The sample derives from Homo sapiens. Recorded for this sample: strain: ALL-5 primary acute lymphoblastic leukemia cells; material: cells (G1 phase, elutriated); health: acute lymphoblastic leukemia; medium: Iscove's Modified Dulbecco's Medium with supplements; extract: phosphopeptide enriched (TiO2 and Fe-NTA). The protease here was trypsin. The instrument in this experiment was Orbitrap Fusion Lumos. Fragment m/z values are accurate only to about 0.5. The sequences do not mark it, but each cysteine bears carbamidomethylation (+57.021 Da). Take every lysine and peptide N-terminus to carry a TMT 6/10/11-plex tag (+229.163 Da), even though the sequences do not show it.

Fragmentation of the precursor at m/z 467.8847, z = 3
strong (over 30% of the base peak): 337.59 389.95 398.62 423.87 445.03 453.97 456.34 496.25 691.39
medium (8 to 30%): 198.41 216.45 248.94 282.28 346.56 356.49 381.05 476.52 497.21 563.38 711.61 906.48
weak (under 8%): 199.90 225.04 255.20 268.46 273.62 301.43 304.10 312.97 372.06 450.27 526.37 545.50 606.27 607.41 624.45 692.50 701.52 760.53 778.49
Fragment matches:
m/z 496.25: y4
m/z 445.03: b6-H2O++
m/z 453.97: b6++
m/z 389.95: b5++
m/z 691.39: b4
m/z 248.94: y4++
m/z 497.21: y4 iso1
m/z 476.52: b2
m/z 282.28: b3++
m/z 563.38: b3
m/z 356.49: y6++
m/z 906.48: b6
m/z 692.50: b4 iso1
m/z 624.45: y5
m/z 312.97: y5++
m/z 778.49: b5
m/z 526.37: y5-H3PO4
m/z 760.53: b5-H2O
m/z 606.27: y5-H2O
Peptide: M[+15.9949]VSQSQPGS[+79.9663]R 0.99
Mods: oxidation on M1 and phosphorylation on S9
Molecular formula: C50[13C]4H94N16[15N]O22PS
Calculated mass: 1400.6322 Da
Share of listed intensity explained: 60%
Cleavages seen: 5 of 9
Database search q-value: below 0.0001
Protein match: CLIP-associating protein 2 (CLASP2, O75122)
Residues: 451-460
Species: Homo sapiens